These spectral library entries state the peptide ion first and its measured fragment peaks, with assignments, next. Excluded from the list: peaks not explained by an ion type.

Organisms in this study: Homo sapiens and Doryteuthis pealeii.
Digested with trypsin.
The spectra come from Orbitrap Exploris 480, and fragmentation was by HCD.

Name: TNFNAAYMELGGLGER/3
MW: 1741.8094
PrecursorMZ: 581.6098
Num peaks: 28
158.092 6 y1-17
171.112 4 internal LG
175.119 21 y1
187.071 4 internal GE
216.097 8 b2
228.133 3 internal LGG
233.095 4 internal ME-28
261.090 9 internal ME
262.118 5 internal NF
344.156 6 y3-17
361.182 17 y3
474.266 6 y4
531.220 3 b5-17
531.287 22 y5
548.244 6 b5
571.281 5 y6-17
588.309 100 y6
601.275 3 b6-18
602.255 7 b6-17
619.286 8 b6
701.392 34 y7
764.337 3 b7-18
765.318 8 b7-17
782.345 9 b7
812.424 5 y8-18
830.434 22 y8
961.475 9 y9
1124.537 4 y10
Assignment confidence: 0.99